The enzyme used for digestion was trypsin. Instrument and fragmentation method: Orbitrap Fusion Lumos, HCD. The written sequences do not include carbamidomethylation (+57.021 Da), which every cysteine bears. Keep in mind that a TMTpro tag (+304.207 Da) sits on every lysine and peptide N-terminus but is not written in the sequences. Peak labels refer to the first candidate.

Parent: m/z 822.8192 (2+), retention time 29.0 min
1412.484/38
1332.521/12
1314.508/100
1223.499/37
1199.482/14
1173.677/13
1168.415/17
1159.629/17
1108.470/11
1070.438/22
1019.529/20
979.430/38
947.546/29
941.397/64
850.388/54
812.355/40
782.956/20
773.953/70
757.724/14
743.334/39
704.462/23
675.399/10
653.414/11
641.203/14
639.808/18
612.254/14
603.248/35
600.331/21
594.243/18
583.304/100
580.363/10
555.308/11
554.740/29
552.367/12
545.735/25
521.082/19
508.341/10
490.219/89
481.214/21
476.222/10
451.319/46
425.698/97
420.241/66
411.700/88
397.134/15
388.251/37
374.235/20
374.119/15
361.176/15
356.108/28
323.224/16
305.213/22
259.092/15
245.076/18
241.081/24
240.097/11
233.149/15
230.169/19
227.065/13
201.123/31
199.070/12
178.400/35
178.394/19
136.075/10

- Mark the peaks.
  233.15 y2 +IT; 420.24 b1 +D; 583.30 b2 +Y; 743.33 b3 +C; 1168.42 b6 +S(ph)EE; 1412.48 b8 +ED; 812.36 b4-H3PO4; 941.40 b5-H3PO4; 1070.44 b6-H3PO4; 1199.48 b7-H3PO4; 1314.51 b8-H3PO4; 555.31 a2; 356.11 internal EED-H2O; 374.12 internal EED; 136.08 imm(Y); 305.21 intact tag

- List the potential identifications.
  - DYCS(ph)EEEDIT, 0.99

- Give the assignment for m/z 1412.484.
  The identity of the m/z 1412.484 peak is b8: the first 8 residues (DYCSEEED), charge 1+.

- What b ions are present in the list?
  b1, b2, b3, b6 and b8.

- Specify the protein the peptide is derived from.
  Uncharacterized protein C1orf21 (C1orf21, Q9H246), residues 112 to 121.